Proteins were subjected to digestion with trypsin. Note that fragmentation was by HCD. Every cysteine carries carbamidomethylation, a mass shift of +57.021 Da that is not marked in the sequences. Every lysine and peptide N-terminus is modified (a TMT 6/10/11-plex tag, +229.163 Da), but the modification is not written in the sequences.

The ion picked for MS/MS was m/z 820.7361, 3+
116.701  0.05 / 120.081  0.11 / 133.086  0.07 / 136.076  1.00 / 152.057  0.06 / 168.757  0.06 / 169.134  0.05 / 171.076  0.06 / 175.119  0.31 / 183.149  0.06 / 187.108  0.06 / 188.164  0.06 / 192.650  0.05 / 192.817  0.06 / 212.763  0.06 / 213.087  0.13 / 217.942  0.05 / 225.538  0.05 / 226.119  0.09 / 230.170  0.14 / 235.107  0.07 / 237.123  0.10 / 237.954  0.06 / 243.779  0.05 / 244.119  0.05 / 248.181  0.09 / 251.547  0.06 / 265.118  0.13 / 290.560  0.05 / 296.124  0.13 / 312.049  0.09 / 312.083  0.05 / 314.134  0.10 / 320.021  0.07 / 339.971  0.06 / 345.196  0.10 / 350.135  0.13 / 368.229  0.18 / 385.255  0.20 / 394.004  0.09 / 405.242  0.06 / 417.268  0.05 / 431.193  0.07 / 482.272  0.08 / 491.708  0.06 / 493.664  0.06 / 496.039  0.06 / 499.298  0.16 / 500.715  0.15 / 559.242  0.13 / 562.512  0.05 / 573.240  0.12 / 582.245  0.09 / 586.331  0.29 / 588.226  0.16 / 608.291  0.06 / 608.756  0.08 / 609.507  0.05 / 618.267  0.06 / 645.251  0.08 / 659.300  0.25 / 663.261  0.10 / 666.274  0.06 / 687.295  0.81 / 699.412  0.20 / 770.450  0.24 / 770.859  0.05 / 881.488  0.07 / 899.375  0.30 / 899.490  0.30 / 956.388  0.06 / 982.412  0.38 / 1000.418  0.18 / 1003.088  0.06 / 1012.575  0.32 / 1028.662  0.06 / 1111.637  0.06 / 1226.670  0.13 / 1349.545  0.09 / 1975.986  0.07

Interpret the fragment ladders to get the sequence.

In neutral form, the 3+ precursor at m/z 820.7361 has a mass of 2459.186 Da.

y series read C-terminus first; origin at water plus a proton (19.018):
y1 175.119: +156.101 = R
y3 385.255: +210.136 = a gap consistent with L/I + P
y4 499.298: +114.043 = N
y5 586.331: +87.033 = S
y6 699.412: +113.081 = L/I
y7 770.450: +71.038 = A
y8 899.490: +129.040 = E
y9 1012.575: +113.085 = L/I
y10 1111.637: +99.062 = V
y11 1226.670: +115.033 = D
Step from the final y ion to the whole peptide (MH+): 1233.52 = an unread stretch

The b ladder begins at 1.007 (a proton) and is read from the N-terminus:
b1 345.196: +344.189 = D with the terminal +229.16
b2 588.226: +243.030 = Y(+79.97)
b3 687.295: +99.069 = V
b5 899.375: +212.080 = a gap consistent with D + P
b6 1000.418: +101.043 = T
b(n) 1349.545: +349.127 = a gap consistent with W + Y

Joining the ladders at b 1000.418 and y 1226.670: 234.11 = a gap consistent with A + Y, or F + S, or H + P

These singly charged ions give only part of the sequence: DY(ph)V<gap 212.080>T<gap 234.11>DVLEALSN<gap 210.136>R. Leu and Ile weigh the same, so both are written L.

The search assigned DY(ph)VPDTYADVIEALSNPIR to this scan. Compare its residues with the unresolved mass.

- PD: calculated 212.080, observed 212.080
- YA: calculated 234.100, observed 234.11
- PI: calculated 210.137, observed 210.136
Peptide mass: 2459.182 Da (calculated).

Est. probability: 99%
Marked peaks:
- Imm-Y, 136.076
- y1, 175.119
- int PD, 213.087
- tag ion, 230.170
- int YA, 235.107
- int TY-CO, 237.123
- int TY, 265.118
- int PDT-H2O, 296.124
- int PDT, 314.134
- b1, 345.196
- int YAD, 350.135
- y3-NH3, 368.229
- y3, 385.255
- y4-NH3, 482.272
- y4, 499.298
- y5, 586.331
- b2, 588.226
- a3, 659.300
- int PDTYAD, 663.261
- b3, 687.295
- y6, 699.412
- y7, 770.450
- y8-H2O, 881.488
- b5, 899.375
- y8, 899.490
- b6-H2O, 982.412
- b6, 1000.418
- y9, 1012.575
- y10, 1111.637
- y11, 1226.670
- b9, 1349.545